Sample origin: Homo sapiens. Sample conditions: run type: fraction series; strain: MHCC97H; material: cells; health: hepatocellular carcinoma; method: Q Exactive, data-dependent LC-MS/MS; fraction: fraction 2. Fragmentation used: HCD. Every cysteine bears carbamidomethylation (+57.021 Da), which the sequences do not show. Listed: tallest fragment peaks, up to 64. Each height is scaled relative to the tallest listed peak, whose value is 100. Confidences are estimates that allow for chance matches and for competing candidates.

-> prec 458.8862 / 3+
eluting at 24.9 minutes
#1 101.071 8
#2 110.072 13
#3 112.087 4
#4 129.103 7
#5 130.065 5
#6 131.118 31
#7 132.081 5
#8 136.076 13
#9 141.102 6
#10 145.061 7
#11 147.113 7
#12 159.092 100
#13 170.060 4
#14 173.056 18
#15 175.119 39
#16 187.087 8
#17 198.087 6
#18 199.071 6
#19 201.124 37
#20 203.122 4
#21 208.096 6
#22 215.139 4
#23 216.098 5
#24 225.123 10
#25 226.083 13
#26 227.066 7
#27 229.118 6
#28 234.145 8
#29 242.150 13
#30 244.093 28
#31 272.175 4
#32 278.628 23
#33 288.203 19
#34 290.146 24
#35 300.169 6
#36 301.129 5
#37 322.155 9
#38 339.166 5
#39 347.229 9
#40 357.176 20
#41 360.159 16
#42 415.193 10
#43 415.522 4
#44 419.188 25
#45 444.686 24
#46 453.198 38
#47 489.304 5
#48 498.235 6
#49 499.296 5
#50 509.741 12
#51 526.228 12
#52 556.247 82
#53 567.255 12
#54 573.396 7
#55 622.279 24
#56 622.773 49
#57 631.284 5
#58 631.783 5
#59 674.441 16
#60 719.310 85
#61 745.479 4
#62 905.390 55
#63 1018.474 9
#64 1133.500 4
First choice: IQDIWYHEDR
Chance of being right: 99%
Molecular formula: C62H87N17O19
Monoisotopic mass: 1373.6364 Da
Precursor error: +0.3 ppm
Explained intensity: 76%
Bond coverage: 9 of 9
Protein's organism: Homo sapiens
Observed mass: 1373.637 Da
Ions assigned:
- y1, 175.12
- y2, 290.15
- y3, 419.19
- y4, 556.25
- y4++, 278.63
- y5, 719.31
- y5++, 360.16
- y6, 905.39
- y6++, 453.20
- y7, 1018.47
- y7++, 509.74
- y8, 1133.50
- y8++, 567.26
- y9++, 631.28
- b2, 242.15
- b3, 357.18
- y6-NH3++, 444.69
- y9-H2O++, 622.28
- y9-NH3++, 622.77
- b2-NH3, 225.12
- b3-H2O, 339.17
- internal-DI-CO, 201.12
- internal-QD-CO, 216.10
- internal-DI, 229.12
- internal-QD, 244.09
- internal-IW-CO, 272.18
- internal-IW, 300.17
- internal-YH, 301.13
- immonium Q, 101.07
- immonium H, 110.07
- immonium R-NH3, 112.09
- immonium Y, 136.08
- immonium W, 159.09
- y9++ isotope, 631.78